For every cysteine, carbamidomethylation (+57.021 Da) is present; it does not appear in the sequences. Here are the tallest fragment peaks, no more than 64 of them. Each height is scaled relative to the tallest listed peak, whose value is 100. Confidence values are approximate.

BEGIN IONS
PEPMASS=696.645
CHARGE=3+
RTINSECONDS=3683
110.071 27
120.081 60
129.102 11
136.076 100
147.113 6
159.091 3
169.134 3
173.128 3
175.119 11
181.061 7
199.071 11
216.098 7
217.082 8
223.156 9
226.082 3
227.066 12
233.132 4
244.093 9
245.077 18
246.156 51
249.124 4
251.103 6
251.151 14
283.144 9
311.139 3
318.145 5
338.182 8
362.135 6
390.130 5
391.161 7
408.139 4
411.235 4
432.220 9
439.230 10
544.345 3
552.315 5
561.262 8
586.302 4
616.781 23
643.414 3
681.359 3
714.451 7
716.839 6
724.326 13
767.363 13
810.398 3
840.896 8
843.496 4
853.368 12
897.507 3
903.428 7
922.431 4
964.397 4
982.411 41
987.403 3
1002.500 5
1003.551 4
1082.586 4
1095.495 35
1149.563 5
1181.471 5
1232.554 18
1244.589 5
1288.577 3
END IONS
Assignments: y1 175.119, y2 246.156, y4 432.220, y5 561.262, y6 724.326, y7 853.368, y8 982.411, y9 1095.495, y10 1232.554, y10++ 616.781, y12++ 716.839, y13++ 767.363, y14++ 840.896, y15++ 922.431, b2 245.077, b3 408.139, y8-H2O 964.397, b2-H2O 227.066, b3-H2O 390.130, a2 217.082, int. IH-CO 223.156, int. FT 249.124, int. IH 251.151, int. YF-CO 283.144, int. YF 311.139, int. SIH 338.182, int. TSIH 439.230, immonium H 110.071, immonium F 120.081, immonium Y 136.076
Hits: {"EDYFTSIHIEEYEADAR": "99%"}
Modified residues: none
Calculated mass: 2086.9120 Da
Intensity explained: 76%
Cleavages seen: 13 of 16
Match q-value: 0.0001
Precursor neutral mass: 2086.913 Da
Residues whose order the peaks leave open: E1-D2, S6-I7, A14-D15
Another precursor seems to contribute: KPLIGSATEANYEAVVNLAK, 3+, precursor 696.72. Ions: y1 147.113, y5 544.345, y6 643.414, y7 714.451, y8 843.496, b9 897.507, b11 1082.586

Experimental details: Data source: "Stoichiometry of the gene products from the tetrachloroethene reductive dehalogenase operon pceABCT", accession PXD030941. Species sampled: Dehalobacter restrictus. The digest was prepared with trypsin. Acquired on Orbitrap Exploris 480 with HCD.